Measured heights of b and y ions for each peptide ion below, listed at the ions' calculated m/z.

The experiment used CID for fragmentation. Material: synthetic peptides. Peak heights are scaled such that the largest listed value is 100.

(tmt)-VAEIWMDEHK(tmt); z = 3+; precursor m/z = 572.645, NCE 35
MZ 257.171 INT 38 "y(2)++",
MZ 329.239 INT 3 "b(1)",
MZ 376.276 INT 87 "y(1)",
MZ 379.206 INT 20 "y(4)++",
MZ 400.276 INT 3 "b(2)",
MZ 444.726 INT 24 "y(5)++",
MZ 513.335 INT 62 "y(2)",
MZ 529.318 INT 36 "b(3)",
MZ 537.766 INT 17 "y(6)++",
MZ 594.308 INT 10 "y(7)++",
MZ 642.402 INT 100 "b(4)",
MZ 658.829 INT 1 "y(8)++",
MZ 670.829 INT 33 "b(9)++",
MZ 694.348 INT 8 "y(9)++",
MZ 757.404 INT 38 "y(4)",
MZ 828.482 INT 55 "b(5)",
MZ 888.445 INT 14 "y(5)",
MZ 959.522 INT 15 "b(6)",
MZ 1074.549 INT 37 "b(7)",
MZ 1203.592 INT 24 "b(8)"

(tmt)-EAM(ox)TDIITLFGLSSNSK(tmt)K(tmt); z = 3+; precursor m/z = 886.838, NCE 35
MZ 376.276 INT 67 "y(1)",
MZ 554.840 INT 33 "y(6)++",
MZ 639.893 INT 67 "y(8)++",
MZ 713.427 INT 33 "y(9)++",
MZ 793.360 INT 67 "b(5)",
MZ 820.566 INT 67 "y(3)",
MZ 906.444 INT 33 "b(6)",
MZ 933.577 INT 100 "y(13)++",
MZ 934.609 INT 67 "y(4)",
MZ 991.090 INT 67 "y(14)++",
MZ 1021.641 INT 67 "y(5)",
MZ 1108.673 INT 67 "y(6)",
MZ 1142.119 INT 33 "b(17)++",
MZ 1221.757 INT 33 "y(7)",
MZ 1278.778 INT 67 "y(8)"

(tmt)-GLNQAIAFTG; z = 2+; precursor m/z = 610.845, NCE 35
MZ 324.155 INT 22 "y(3)",
MZ 395.193 INT 22 "y(4)",
MZ 508.277 INT 13 "y(5)",
MZ 514.319 INT 4 "b(3)",
MZ 579.314 INT 13 "y(6)",
MZ 642.377 INT 4 "b(4)",
MZ 713.414 INT 13 "b(5)",
MZ 826.498 INT 100 "b(6)",
MZ 897.536 INT 91 "b(7)",
MZ 1044.604 INT 30 "b(8)"

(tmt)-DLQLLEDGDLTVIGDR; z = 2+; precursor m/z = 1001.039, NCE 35
MZ 345.197 INT 15 "b(1)",
MZ 347.167 INT 3 "y(3)",
MZ 458.281 INT 12 "b(2)",
MZ 460.251 INT 5 "y(4)",
MZ 559.320 INT 4 "y(5)",
MZ 586.340 INT 34 "b(3)",
MZ 660.367 INT 6 "y(6)",
MZ 699.424 INT 32 "b(4)",
MZ 773.452 INT 70 "y(7)",
MZ 812.508 INT 27 "b(5)",
MZ 828.944 INT 4 "y(15)++",
MZ 888.479 INT 3 "y(8)",
MZ 941.551 INT 26 "b(6)",
MZ 945.500 INT 100 "y(9)",
MZ 1056.578 INT 89 "b(7)",
MZ 1060.527 INT 22 "y(10)",
MZ 1113.599 INT 3 "b(8)",
MZ 1189.570 INT 25 "y(11)",
MZ 1228.626 INT 56 "b(9)",
MZ 1302.654 INT 31 "y(12)",
MZ 1341.710 INT 7 "b(10)",
MZ 1415.738 INT 21 "y(13)",
MZ 1442.758 INT 6 "b(11)",
MZ 1541.826 INT 5 "b(12)",
MZ 1543.796 INT 7 "y(14)",
MZ 1654.910 INT 7 "b(13)",
MZ 1656.880 INT 15 "y(15)",
MZ 1826.958 INT 17 "b(15)"

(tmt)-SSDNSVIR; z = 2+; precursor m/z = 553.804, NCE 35
MZ 175.119 INT 14 "y(1)",
MZ 288.203 INT 3 "y(2)",
MZ 317.202 INT 6 "b(1)",
MZ 352.190 INT 1 "y(6)++",
MZ 387.271 INT 5 "y(3)",
MZ 404.234 INT 3 "b(2)",
MZ 474.303 INT 5 "y(4)",
MZ 519.261 INT 96 "b(3)",
MZ 588.346 INT 100 "y(5)",
MZ 633.304 INT 8 "b(4)",
MZ 703.373 INT 6 "y(6)",
MZ 720.336 INT 21 "b(5)",
MZ 790.405 INT 9 "y(7)",
MZ 819.405 INT 48 "b(6)",
MZ 932.489 INT 31 "b(7)"

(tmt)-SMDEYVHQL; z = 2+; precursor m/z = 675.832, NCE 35
MZ 248.648 INT 3 "y(4)++",
MZ 260.160 INT 3 "y(2)",
MZ 394.701 INT 1 "y(6)++",
MZ 397.219 INT 15 "y(3)",
MZ 496.288 INT 3 "y(4)",
MZ 517.734 INT 2 "y(8)++",
MZ 546.255 INT 47 "b(7)++",
MZ 563.270 INT 16 "b(3)",
MZ 610.284 INT 100 "b(8)++",
MZ 659.351 INT 9 "y(5)",
MZ 692.312 INT 6 "b(4)",
MZ 788.394 INT 5 "y(6)",
MZ 855.376 INT 12 "b(5)",
MZ 954.444 INT 53 "b(6)",
MZ 1091.503 INT 19 "b(7)"

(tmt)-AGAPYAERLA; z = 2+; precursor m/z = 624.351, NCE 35
MZ 203.139 INT 1 "y(2)",
MZ 301.207 INT 10 "b(1)",
MZ 358.229 INT 14 "b(2)",
MZ 359.240 INT 17 "y(3)",
MZ 429.266 INT 41 "b(3)",
MZ 474.251 INT 2 "y(9)++",
MZ 488.283 INT 7 "y(4)",
MZ 523.285 INT 100 "b(8)++",
MZ 526.319 INT 4 "b(4)",
MZ 559.320 INT 24 "y(5)",
MZ 579.827 INT 39 "b(9)++",
MZ 689.382 INT 22 "b(5)",
MZ 722.383 INT 2 "y(6)",
MZ 760.419 INT 27 "b(6)",
MZ 819.436 INT 39 "y(7)",
MZ 889.462 INT 29 "b(7)",
MZ 890.473 INT 15 "y(8)",
MZ 947.495 INT 24 "y(9)"

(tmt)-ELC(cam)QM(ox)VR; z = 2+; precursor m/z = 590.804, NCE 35
MZ 175.119 INT 23 "y(1)",
MZ 274.187 INT 20 "y(2)",
MZ 275.144 INT 4 "y(4)++",
MZ 359.213 INT 100 "b(1)",
MZ 411.702 INT 1 "y(6)++",
MZ 421.223 INT 10 "y(3)",
MZ 472.297 INT 76 "b(2)",
MZ 549.281 INT 52 "y(4)",
MZ 632.328 INT 56 "b(3)",
MZ 709.312 INT 37 "y(5)",
MZ 760.386 INT 93 "b(4)",
MZ 822.396 INT 90 "y(6)",
MZ 907.422 INT 65 "b(5)",
MZ 1006.490 INT 73 "b(6)"

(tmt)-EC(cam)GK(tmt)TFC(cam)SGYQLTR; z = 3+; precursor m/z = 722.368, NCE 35
MZ 259.158 INT 3 "y(4)++",
MZ 359.213 INT 15 "b(1)",
MZ 389.251 INT 6 "y(3)",
MZ 467.265 INT 15 "b(4)++",
MZ 492.732 INT 3 "y(8)++",
MZ 517.309 INT 3 "y(4)",
MZ 517.789 INT 21 "b(5)++",
MZ 519.243 INT 6 "b(2)",
MZ 576.265 INT 6 "b(3)",
MZ 591.323 INT 42 "b(6)++",
MZ 616.790 INT 3 "y(10)++",
MZ 671.338 INT 39 "b(7)++",
MZ 680.373 INT 24 "y(5)",
MZ 714.854 INT 15 "b(8)++",
MZ 737.394 INT 12 "y(6)",
MZ 743.365 INT 27 "b(9)++",
MZ 795.419 INT 6 "y(11)++",
MZ 824.426 INT 42 "y(7)",
MZ 824.897 INT 58 "b(10)++",
MZ 888.926 INT 100 "b(11)++",
MZ 903.945 INT 73 "y(13)++",
MZ 945.468 INT 30 "b(12)++",
MZ 984.457 INT 27 "y(8)",
MZ 995.992 INT 39 "b(13)++",
MZ 1131.525 INT 15 "y(9)",
MZ 1232.573 INT 6 "y(10)"

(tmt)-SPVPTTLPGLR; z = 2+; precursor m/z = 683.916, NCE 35
MZ 288.203 INT 1 "y(2)",
MZ 317.202 INT 43 "b(1)",
MZ 414.255 INT 1 "b(2)",
MZ 427.758 INT 4 "y(8)++",
MZ 442.277 INT 15 "y(4)",
MZ 513.323 INT 33 "b(3)",
MZ 555.361 INT 4 "y(5)",
MZ 656.409 INT 5 "y(6)",
MZ 711.424 INT 3 "b(5)",
MZ 757.457 INT 2 "y(7)",
MZ 812.472 INT 10 "b(6)",
MZ 854.509 INT 55 "y(8)",
MZ 925.556 INT 30 "b(7)",
MZ 953.578 INT 3 "y(9)",
MZ 1050.631 INT 100 "y(10)",
MZ 1079.630 INT 2 "b(9)",
MZ 1192.714 INT 9 "b(10)"

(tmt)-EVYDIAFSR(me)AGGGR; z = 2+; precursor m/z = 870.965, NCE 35
MZ 359.213 INT 6 "b(1)",
MZ 417.220 INT 12 "y(5)",
MZ 446.741 INT 1 "y(9)++",
MZ 458.281 INT 8 "b(2)",
MZ 503.283 INT 15 "y(10)++",
MZ 560.797 INT 2 "y(11)++",
MZ 587.337 INT 1 "y(6)",
MZ 621.345 INT 7 "b(3)",
MZ 642.328 INT 1 "y(12)++",
MZ 662.859 INT 1 "b(9)++",
MZ 674.369 INT 2 "y(7)",
MZ 691.862 INT 30 "y(13)++",
MZ 698.377 INT 2 "b(10)++",
MZ 726.888 INT 1 "b(11)++",
MZ 736.371 INT 100 "b(4)",
MZ 755.399 INT 2 "b(12)++",
MZ 783.909 INT 19 "b(13)++",
MZ 821.438 INT 6 "y(8)",
MZ 849.456 INT 50 "b(5)",
MZ 892.475 INT 2 "y(9)",
MZ 920.493 INT 5 "b(6)",
MZ 1005.559 INT 45 "y(10)",
MZ 1067.561 INT 6 "b(7)",
MZ 1120.586 INT 3 "y(11)",
MZ 1154.593 INT 2 "b(8)",
MZ 1283.649 INT 2 "y(12)",
MZ 1324.710 INT 12 "b(9)",
MZ 1382.718 INT 2 "y(13)",
MZ 1395.747 INT 1 "b(10)",
MZ 1452.768 INT 1 "b(11)",
MZ 1509.790 INT 2 "b(12)",
MZ 1566.811 INT 4 "b(13)"

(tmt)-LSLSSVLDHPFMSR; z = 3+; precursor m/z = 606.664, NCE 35
MZ 175.119 INT 1 "y(1)",
MZ 262.151 INT 1 "y(2)",
MZ 319.160 INT 7 "y(5)++",
MZ 343.254 INT 3 "b(1)",
MZ 387.689 INT 15 "y(6)++",
MZ 393.191 INT 6 "y(3)",
MZ 430.286 INT 4 "b(2)",
MZ 445.203 INT 4 "y(7)++",
MZ 501.745 INT 7 "y(8)++",
MZ 540.260 INT 13 "y(4)",
MZ 543.370 INT 8 "b(3)",
MZ 551.279 INT 3 "y(9)++",
MZ 591.340 INT 42 "b(9)++",
MZ 594.795 INT 7 "y(10)++",
MZ 630.402 INT 6 "b(4)",
MZ 637.313 INT 100 "y(5)",
MZ 638.311 INT 32 "y(11)++",
MZ 639.866 INT 1 "b(10)++",
MZ 713.401 INT 6 "b(11)++",
MZ 717.434 INT 18 "b(5)",
MZ 738.369 INT 3 "y(13)++",
MZ 774.372 INT 23 "y(6)",
MZ 778.921 INT 6 "b(12)++",
MZ 816.503 INT 21 "b(6)",
MZ 822.437 INT 4 "b(13)++",
MZ 889.398 INT 15 "y(7)",
MZ 929.587 INT 8 "b(7)",
MZ 1002.483 INT 8 "y(8)",
MZ 1044.614 INT 38 "b(8)",
MZ 1181.673 INT 3 "b(9)"

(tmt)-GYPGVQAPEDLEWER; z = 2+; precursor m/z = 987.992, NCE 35
MZ 287.192 INT 8 "b(1)",
MZ 450.255 INT 41 "b(2)",
MZ 490.241 INT 19 "y(3)",
MZ 547.308 INT 3 "b(3)",
MZ 572.767 INT 6 "y(9)++",
MZ 604.329 INT 16 "b(4)",
MZ 619.283 INT 5 "y(4)",
MZ 636.796 INT 2 "y(10)++",
MZ 686.331 INT 19 "y(11)++",
MZ 703.398 INT 17 "b(5)",
MZ 714.841 INT 5 "y(12)++",
MZ 732.367 INT 100 "y(5)",
MZ 763.368 INT 11 "y(13)++",
MZ 831.456 INT 44 "b(6)",
MZ 844.899 INT 8 "y(14)++",
MZ 847.394 INT 19 "y(6)",
MZ 902.493 INT 48 "b(7)",
MZ 976.437 INT 3 "y(7)",
MZ 1073.490 INT 41 "y(8)",
MZ 1128.589 INT 16 "b(9)",
MZ 1144.527 INT 33 "y(9)",
MZ 1243.616 INT 63 "b(10)",
MZ 1272.585 INT 17 "y(10)",
MZ 1356.700 INT 6 "b(11)",
MZ 1371.654 INT 3 "y(11)",
MZ 1428.675 INT 10 "y(12)",
MZ 1485.742 INT 19 "b(12)",
MZ 1525.728 INT 79 "y(13)",
MZ 1688.792 INT 5 "y(14)",
MZ 1800.864 INT 13 "b(14)"

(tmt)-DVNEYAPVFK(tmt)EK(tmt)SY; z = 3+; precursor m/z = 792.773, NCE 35
MZ 345.197 INT 13 "b(1)",
MZ 378.210 INT 1 "y(4)++",
MZ 444.266 INT 12 "b(2)",
MZ 556.839 INT 6 "y(5)++",
MZ 558.308 INT 12 "b(3)",
MZ 626.371 INT 14 "y(3)",
MZ 630.374 INT 23 "y(6)++",
MZ 679.908 INT 7 "y(7)++",
MZ 687.351 INT 27 "b(4)",
MZ 728.434 INT 100 "y(8)++",
MZ 755.414 INT 11 "y(4)",
MZ 763.953 INT 45 "y(9)++",
MZ 811.453 INT 5 "b(10)++",
MZ 845.484 INT 25 "y(10)++",
MZ 850.414 INT 23 "b(5)",
MZ 875.974 INT 19 "b(11)++",
MZ 910.006 INT 13 "y(11)++",
MZ 921.452 INT 33 "b(6)",
MZ 967.027 INT 11 "y(12)++",
MZ 1016.561 INT 23 "y(13)++",
MZ 1018.504 INT 2 "b(7)",
MZ 1054.603 INT 2 "b(12)++",
MZ 1098.119 INT 1 "b(13)++",
MZ 1112.672 INT 34 "y(5)",
MZ 1117.573 INT 7 "b(8)",
MZ 1259.740 INT 7 "y(6)",
MZ 1264.641 INT 1 "b(9)",
MZ 1358.808 INT 2 "y(7)",
MZ 1455.861 INT 8 "y(8)",
MZ 1526.898 INT 2 "y(9)"